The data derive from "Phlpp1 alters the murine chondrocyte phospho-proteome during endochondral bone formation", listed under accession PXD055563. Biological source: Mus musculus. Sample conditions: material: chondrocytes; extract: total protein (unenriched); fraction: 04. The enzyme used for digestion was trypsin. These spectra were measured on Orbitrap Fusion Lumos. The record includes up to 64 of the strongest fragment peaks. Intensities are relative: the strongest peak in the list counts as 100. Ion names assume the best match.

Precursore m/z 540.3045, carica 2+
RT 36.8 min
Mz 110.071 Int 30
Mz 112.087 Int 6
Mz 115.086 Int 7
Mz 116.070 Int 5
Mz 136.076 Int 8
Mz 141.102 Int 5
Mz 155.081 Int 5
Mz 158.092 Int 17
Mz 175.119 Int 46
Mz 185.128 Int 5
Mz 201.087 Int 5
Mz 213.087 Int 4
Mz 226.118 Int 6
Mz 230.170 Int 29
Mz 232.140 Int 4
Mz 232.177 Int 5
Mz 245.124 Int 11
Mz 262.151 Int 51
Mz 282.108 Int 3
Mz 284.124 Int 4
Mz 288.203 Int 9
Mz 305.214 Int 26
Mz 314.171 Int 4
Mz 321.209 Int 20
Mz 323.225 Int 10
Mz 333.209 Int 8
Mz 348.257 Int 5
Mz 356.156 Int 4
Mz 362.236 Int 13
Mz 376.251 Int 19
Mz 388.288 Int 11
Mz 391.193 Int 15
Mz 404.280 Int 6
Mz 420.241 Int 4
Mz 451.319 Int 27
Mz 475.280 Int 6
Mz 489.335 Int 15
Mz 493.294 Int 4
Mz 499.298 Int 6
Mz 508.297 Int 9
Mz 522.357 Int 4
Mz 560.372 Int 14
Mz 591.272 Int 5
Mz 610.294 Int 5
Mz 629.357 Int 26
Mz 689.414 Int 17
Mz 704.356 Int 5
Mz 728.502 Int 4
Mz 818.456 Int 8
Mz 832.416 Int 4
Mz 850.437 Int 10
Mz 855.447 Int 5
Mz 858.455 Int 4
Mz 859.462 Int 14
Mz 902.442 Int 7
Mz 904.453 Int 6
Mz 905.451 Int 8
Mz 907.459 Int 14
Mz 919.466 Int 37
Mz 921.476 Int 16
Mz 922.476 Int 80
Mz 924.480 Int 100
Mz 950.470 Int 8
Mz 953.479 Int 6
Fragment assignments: 112.087 [imm. R-17], 158.092 [y1-17], 175.119 [y1], 245.124 [y2-17], 262.151 [y2], 305.214 [whole tag], 314.171 [int LAE], 348.257 [a1], 376.251 [b1], 391.193 [y3], 489.335 [b2], 560.372 [b3], 591.272 [y5], 689.414 [b4], 704.356 [y6], 818.456 [b5]
Best candidate: [TMTpro]-ALAEESR, confident, 99%
Mods: a TMTpro tag on the N-terminus; Calculated mass: 1078.5943 Da; Precursor mass error: +0.1 ppm; Share of listed intensity explained: 30%; Protein match: Coiled-coil domain-containing protein 126 (Ccdc126, Q8BIS8); Position in protein: 59-65; Protein's organism: Mus musculus; Neutral mass: 1078.594 Da; Order not fixed by the main ion series: none